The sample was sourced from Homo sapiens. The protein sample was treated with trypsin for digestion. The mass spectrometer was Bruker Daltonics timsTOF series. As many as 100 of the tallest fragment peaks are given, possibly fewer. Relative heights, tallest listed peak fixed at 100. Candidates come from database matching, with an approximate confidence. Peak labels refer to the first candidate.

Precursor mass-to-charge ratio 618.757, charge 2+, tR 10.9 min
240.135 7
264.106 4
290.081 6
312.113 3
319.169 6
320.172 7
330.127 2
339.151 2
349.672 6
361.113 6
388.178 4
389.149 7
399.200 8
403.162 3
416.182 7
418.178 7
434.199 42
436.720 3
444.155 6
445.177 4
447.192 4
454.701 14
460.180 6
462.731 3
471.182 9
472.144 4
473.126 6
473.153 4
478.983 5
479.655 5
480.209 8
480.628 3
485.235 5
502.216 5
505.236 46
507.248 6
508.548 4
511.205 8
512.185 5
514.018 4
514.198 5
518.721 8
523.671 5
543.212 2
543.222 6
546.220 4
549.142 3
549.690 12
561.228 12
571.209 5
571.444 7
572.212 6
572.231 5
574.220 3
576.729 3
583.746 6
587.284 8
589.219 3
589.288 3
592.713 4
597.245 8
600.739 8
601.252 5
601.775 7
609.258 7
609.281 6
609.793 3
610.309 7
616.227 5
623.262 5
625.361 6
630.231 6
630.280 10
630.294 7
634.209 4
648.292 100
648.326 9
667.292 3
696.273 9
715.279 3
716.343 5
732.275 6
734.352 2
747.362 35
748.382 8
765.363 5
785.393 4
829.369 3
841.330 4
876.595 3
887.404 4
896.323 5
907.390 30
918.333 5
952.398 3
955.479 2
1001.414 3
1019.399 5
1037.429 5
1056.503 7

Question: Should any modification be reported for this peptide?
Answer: Affirmative: carbamidomethylation on C4 and methylation on E6.

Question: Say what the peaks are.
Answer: 290.081 is internal EC[Carbamidomethyl], 312.113 is b3-H2O, 319.169 is y3, 330.127 is b3, 389.149 is internal EC[Carbamidomethyl]V, 403.162 is internal C[Carbamidomethyl]VE[Methyl], 416.182 is y4-H2O, 434.199 is y4, 472.144 is b4-H2O, 505.236 is y5, 518.721 is y9(2+), 561.228 is a5, 571.209 is b5-H2O, 589.219 is b5, 630.280 is y6-H2O, 648.292 is y6, 732.275 is b6, 747.362 is y7, 907.390 is y8, 918.333 is b8, 1019.399 is y9-NH3

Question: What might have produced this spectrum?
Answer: {"EAEC[Carbamidomethyl]VE[Methyl]ADSGR": "90%"}